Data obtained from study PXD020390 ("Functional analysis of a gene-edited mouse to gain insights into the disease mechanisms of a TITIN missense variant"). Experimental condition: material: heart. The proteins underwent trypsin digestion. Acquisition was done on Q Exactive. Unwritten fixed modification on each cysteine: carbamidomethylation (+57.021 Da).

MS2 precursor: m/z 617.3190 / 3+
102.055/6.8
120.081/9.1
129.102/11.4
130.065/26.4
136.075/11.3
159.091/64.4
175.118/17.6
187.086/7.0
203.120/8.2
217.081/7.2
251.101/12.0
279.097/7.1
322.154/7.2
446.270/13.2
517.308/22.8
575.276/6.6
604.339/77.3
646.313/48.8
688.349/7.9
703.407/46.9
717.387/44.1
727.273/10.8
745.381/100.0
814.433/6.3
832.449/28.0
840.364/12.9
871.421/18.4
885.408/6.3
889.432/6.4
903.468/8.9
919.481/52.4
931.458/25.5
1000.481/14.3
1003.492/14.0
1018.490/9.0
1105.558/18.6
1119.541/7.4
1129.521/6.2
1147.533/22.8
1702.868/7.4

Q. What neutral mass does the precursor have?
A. The calculation (m/z − 1.00728) × 3 returns 1848.935 Da.

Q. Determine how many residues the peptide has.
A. It has 17 residues.

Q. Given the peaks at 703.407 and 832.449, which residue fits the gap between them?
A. With a residue mass of 129.043, glutamate (E) matches the gap of 129.042.

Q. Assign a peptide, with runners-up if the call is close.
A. RETSTAVWSEVSATVAR
ID confidence: 0.99
Could also be: none close

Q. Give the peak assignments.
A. 102.06: immonium E, 159.09: immonium W, 175.12: y1+, 217.08: SE internal, 446.27: y4+, 517.31: y5+, 575.28: b5+, 604.34: y6+, 646.31: b6+, 703.41: y7+, 717.39: a7+, 745.38: b7+, 814.43: y8-H2O+, 832.45: y8+, 903.47: a8+, 919.48: y9+, 931.46: b8+, 1000.48: b9-H2O+, 1018.49: b9+, 1105.56: y10+, 1119.54: a10+, 1129.52: b10-H2O+, 1147.53: b10+

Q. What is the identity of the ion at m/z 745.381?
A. Ion b7+ is the peak at m/z 745.381: the first 7 residues (RETSTAV), charge 1+.

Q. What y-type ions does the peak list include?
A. y1, y4, y5, y6, y7, y8, y9 and y10.